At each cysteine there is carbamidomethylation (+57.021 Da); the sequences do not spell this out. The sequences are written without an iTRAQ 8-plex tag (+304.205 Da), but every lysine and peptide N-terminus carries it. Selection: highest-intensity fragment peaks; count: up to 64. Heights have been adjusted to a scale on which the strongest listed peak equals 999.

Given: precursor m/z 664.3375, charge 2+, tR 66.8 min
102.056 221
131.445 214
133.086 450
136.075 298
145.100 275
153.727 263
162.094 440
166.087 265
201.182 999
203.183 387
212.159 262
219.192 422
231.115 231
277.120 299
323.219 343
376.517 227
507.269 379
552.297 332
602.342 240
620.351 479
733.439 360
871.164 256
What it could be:
* DSLLQDGEF (prob. 99%)
Monoisotopic mass: 1326.6610 Da; Bonds covered: 4 of 8; From protein: Profilin-1 (PFN1, P07737); Location: 76-84; Taxon: Homo sapiens; Termini: one end was not made by the enzyme; Residues the ladder does not order: D1-S2, Q5-E8
Annotation: 166.087 y1, 507.269 b2, 620.351 b3, 733.439 b4, 277.120 y2-H2O, 602.342 b3-H2O, 102.056 imm E

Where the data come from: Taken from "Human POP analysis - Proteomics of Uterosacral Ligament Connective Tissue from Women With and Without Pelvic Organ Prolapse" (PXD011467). Sample origin: Homo sapiens. The study looks for proteins that differ in uterosacral ligament connective tissue between women with pelvic organ prolapse and control women. Tissue from four prolapse patients and four controls was labelled with iTRAQ, and the labelled samples were pooled and analysed together; candidates were checked by western blot. Recorded for this sample: material: uterosacral ligament connective tissue. The proteins were cleaved with trypsin. MS instrument: Q Exactive.